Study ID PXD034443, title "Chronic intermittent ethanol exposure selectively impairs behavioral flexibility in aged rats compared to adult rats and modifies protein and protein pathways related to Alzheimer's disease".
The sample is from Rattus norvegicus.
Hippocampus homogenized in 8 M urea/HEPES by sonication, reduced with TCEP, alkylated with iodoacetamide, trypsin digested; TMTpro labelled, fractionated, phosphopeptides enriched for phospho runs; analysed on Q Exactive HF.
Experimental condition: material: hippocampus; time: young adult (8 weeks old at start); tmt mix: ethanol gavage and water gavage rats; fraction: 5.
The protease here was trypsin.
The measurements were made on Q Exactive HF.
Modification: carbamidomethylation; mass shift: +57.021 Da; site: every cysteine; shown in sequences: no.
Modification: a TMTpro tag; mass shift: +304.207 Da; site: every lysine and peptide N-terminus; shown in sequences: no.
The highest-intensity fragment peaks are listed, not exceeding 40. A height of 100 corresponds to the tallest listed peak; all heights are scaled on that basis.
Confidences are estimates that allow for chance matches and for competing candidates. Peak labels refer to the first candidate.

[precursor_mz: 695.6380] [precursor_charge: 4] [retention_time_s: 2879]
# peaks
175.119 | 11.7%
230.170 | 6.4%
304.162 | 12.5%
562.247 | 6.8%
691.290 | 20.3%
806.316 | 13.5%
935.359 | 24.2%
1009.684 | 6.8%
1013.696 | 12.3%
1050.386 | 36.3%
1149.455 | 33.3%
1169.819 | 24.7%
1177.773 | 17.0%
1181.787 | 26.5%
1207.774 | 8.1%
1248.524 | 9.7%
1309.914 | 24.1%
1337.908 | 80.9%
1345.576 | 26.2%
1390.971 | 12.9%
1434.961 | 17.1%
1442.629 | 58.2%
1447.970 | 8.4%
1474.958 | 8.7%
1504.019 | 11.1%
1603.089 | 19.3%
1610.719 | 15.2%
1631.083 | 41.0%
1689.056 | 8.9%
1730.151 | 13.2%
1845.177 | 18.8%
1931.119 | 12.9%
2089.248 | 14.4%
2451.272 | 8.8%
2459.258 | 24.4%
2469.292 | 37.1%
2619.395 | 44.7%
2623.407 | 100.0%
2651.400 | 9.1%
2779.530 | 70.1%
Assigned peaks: 175.119 = y1 | 304.162 = y2 | 562.247 = y4 | 691.290 = y5 | 806.316 = y6 | 935.359 = y7 | 1050.386 = y8 | 1149.455 = y9 | 1248.524 = y10 | 1345.576 = y11 | 1442.629 = y12 | 1610.719 = y14 | 1169.819 = b2 | 1337.908 = b4 | 1434.961 = b5 | 1631.083 = b7 | 1730.151 = b8 | 1845.177 = b9 | 2089.248 = b11 | 1309.914 = a4 | 1603.089 = a7 | 2779.530 = precursor
Peptide candidates: {"KKPAPPVVDEDEEEER": "almost certain, 99%"}
PTMs: only the fixed ones; Formula: C103[13C]21H202N24[15N]6O40; Monoisotopic mass: 2778.5221 Da; Share of listed intensity explained: 62%; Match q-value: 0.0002; Protein: Sister chromatid cohesion protein PDS5 homolog B (Pds5b, Q6TRW4); Species: Rattus norvegicus; Observed mass: 2778.523 Da; Order taken from the database: K1-K2, P3-A4